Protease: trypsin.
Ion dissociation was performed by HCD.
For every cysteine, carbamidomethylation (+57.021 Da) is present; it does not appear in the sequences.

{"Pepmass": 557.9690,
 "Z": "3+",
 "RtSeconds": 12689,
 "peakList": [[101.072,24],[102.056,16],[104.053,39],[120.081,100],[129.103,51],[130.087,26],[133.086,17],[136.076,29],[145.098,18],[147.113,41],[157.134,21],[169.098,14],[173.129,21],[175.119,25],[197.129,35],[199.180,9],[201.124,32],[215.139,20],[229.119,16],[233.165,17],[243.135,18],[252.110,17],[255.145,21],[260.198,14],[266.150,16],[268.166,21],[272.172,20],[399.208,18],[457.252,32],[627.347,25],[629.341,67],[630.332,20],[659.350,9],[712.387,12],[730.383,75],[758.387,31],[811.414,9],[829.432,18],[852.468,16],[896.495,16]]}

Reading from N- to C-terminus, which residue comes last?
Arginine [R].

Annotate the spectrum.
175.119	y1
272.172	y2
457.252	y4
629.341	y6
730.383	y7
627.347	b6
758.387	b7
829.432	b8
255.145	y2-NH3
712.387	y7-H2O
896.495	y9-H2O
811.414	b8-H2O
197.129	VP internal
215.139	LT internal
399.208	PVMA internal
104.053	imm. M
120.081	imm. F

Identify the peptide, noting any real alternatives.
FPSVPVMALTATANPR
Confidence: firm, 99%

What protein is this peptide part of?
RecQ-like DNA helicase BLM (BLM, P54132), residues 821 to 836.

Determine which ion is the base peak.
The m/z 120.081 peak is imm. F, meaning the immonium ion of phenylalanine.